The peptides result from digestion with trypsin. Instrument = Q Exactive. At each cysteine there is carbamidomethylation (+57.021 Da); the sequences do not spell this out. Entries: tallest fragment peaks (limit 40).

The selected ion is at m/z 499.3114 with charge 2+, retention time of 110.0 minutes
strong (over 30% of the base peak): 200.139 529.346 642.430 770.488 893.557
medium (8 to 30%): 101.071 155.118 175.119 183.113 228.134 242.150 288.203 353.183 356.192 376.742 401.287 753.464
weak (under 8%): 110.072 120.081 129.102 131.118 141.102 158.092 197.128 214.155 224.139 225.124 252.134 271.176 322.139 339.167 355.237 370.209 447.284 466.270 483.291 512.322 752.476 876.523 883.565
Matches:
1. NLQLQLIR	99%
Molecular formula: C44H80N14O12 | Calculated mass: 996.6080 Da | Mass error: +0.2 ppm | Share of listed intensity explained: 75% | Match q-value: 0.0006 | Measured neutral mass: 996.608 Da
What each peak is: imm Q at 101.07, y1-NH3 at 158.09, y1 at 175.12, a2 at 200.14, int LQ-CO at 214.16, b2 at 228.13, int LQ at 242.15, y2-NH3 at 271.18, y2 at 288.20, b3-NH3 at 339.17, int LQL at 355.24, b3 at 356.19, int QLQ at 370.21, y3 at 401.29, int LQLQ at 483.29, y4-NH3 at 512.32, y4 at 529.35, y5 at 642.43, y6-NH3 at 753.46, y6 at 770.49, y7 at 883.57